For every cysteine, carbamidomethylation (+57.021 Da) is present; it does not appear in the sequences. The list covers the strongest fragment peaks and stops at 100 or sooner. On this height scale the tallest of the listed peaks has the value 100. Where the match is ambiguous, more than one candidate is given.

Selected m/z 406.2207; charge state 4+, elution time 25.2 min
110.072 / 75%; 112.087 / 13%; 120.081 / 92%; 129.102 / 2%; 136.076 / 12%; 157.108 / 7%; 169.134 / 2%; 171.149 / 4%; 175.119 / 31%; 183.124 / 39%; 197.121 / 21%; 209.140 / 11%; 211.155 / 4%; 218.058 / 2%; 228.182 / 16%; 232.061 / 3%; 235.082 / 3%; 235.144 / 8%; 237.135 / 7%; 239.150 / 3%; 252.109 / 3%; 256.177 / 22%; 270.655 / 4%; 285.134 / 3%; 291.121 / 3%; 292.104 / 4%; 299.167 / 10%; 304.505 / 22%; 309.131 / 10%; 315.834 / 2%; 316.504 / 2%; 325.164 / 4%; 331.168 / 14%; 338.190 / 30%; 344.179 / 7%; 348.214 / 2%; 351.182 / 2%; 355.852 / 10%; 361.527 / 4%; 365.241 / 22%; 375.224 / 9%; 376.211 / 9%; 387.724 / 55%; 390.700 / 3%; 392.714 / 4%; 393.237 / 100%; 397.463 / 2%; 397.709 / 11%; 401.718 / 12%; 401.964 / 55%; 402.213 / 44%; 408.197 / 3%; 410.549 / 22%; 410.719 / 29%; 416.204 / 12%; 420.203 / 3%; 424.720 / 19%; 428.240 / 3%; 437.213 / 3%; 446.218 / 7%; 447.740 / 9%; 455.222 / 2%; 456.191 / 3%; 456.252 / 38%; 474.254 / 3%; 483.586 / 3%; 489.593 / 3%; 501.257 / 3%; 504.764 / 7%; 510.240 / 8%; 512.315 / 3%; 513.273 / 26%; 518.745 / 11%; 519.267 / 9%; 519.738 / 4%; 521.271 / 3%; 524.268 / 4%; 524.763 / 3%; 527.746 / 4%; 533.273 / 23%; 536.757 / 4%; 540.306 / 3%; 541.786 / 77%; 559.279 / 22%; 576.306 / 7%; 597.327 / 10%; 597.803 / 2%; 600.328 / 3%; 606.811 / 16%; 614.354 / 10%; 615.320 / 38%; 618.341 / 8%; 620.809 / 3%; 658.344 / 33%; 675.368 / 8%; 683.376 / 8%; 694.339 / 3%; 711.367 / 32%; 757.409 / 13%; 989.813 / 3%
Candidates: {"RVHFGNHVVMNRR": "very high"}
PTMs: none
Calculated mass: 1620.8532 Da
Matched intensity: 80%
Cleavages seen: 9 of 12
Taxon: Homo sapiens
Fragment ions:
Imm-H: 110.07
Imm-R-NH3: 112.09
b2-NH3^2: 120.08
y1-H2O: 157.11
y1: 175.12
b3^2: 197.12
int. VH-CO: 209.14
a2: 228.18
int. VH: 237.14
b2-NH3: 239.15
int. NH: 252.11
b2: 256.18
b4^2: 270.66
int. HF: 285.13
b5^2: 299.17
y7^3: 304.51
int. GNH: 309.13
b8^3: 316.50
y5^2: 338.19
y9^3: 361.53
a3: 365.24
b3-H2O: 375.22
b3-NH3: 376.21
y6^2: 387.72
b3: 393.24
p-H2O^4: 401.72
p-NH3^4: 401.96
p-NH3^4 isotope: 402.21
int. GNHV: 408.20
y10^3: 410.55
b7-NH3^2: 416.20
b7^2: 424.72
y3-NH3: 428.24
y7-NH3^2: 447.74
y7^2: 456.25
b8^2: 474.25
int. VMNR: 501.26
y8-NH3^2: 504.76
y8^2: 513.27
y9-NH3^2: 533.27
b4: 540.31
y9^2: 541.79
y4-NH3: 559.28
y4: 576.31
b5: 597.33
y10-NH3^2: 606.81
y10^2: 615.32
y5-NH3: 658.34
y5: 675.37
a6: 683.38
b6-NH3: 694.34
b6: 711.37
y6-NH3: 757.41

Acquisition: Derived from Homo sapiens. Fragmentation was carried out by HCD.